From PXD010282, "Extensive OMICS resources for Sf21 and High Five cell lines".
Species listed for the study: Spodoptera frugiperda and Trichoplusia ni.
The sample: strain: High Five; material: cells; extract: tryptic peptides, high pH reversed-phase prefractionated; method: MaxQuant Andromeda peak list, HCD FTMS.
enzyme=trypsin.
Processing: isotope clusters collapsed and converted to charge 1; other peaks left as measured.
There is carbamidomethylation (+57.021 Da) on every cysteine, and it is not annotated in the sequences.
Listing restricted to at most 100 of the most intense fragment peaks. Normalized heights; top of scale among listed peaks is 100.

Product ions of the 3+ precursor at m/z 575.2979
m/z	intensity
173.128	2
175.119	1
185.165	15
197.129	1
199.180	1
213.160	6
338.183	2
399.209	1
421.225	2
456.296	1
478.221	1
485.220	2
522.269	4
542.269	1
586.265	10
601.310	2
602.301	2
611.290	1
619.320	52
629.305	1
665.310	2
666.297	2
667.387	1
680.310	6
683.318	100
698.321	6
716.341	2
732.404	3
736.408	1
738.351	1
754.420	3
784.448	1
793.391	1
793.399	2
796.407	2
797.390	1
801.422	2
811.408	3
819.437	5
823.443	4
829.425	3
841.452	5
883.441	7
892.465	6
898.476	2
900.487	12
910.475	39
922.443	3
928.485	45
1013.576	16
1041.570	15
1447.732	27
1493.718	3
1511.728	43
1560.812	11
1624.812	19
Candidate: VLSRPNSSSLPTM[Oxidation]YR
Match confidence: 99%
Formula: C73H122N22O24S | Mass error: -0.3 ppm | Explained intensity: 89% | Backbone bonds with an ion: 12 of 14 | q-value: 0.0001 | Protein match: Prohibitin (LOC113495703, A0A7E5VQE8) | Position in protein: 109-123 | Taxon: Trichoplusia ni | Observed mass: 1722.872 Da
Fragment annotation:
  175.119 y(1)
  338.183 y(2)
  485.220 y(3)
  586.265 y(4)
  683.318 y(5)
  796.407 y(6)
  883.441 y(7)
  1511.728 y(13)
  1624.812 y(14)
  213.160 b(2)
  456.296 b(4)
  667.387 b(6)
  754.420 b(7)
  841.452 b(8)
  928.485 b(9)
  1041.570 b(10)
  522.269 y(4)-CH4SO
  619.320 y(5)-CH4SO
  665.310 y(5)-H2O
  666.297 y(5)-NH3
  732.404 y(6)-CH4SO
  819.437 y(7)-CH4SO
  1447.732 y(13)-CH4SO
  1493.718 y(13)-H2O
  1560.812 y(14)-CH4SO
  736.408 b(7)-H2O
  823.443 b(8)-H2O
  910.475 b(9)-H2O
  185.165 a(2)
  900.487 a(9)
  1013.576 a(10)